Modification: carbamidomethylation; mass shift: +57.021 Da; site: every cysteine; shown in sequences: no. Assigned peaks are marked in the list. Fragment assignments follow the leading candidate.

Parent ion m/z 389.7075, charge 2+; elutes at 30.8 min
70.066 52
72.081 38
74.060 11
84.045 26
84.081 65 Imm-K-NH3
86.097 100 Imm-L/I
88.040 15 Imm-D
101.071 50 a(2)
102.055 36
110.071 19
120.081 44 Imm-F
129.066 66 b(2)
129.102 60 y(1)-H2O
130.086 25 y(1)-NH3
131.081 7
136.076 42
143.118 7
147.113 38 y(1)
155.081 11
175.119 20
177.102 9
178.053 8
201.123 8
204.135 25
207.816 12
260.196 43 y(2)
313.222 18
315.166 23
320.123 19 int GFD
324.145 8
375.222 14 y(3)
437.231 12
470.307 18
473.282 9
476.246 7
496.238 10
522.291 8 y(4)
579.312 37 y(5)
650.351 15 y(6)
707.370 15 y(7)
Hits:
* AGAGFDIK (high, 99%)
Modifications: none | Calculated monoisotopic mass: 777.4021 Da | Mass error: -2.1 ppm | Share of listed intensity explained: 58% | Source protein: DUF885 domain-containing protein (RAM_11845, A0A9R0U7N8) | Residues: 522-529 | Neutral mass: 777.400 Da | Stretches of unproven order: none

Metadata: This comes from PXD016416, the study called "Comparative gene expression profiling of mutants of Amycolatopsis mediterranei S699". Organism: Amycolatopsis mediterranei S699. Proteolysis was carried out with trypsin. The experiment used Q Exactive as its mass spectrometer.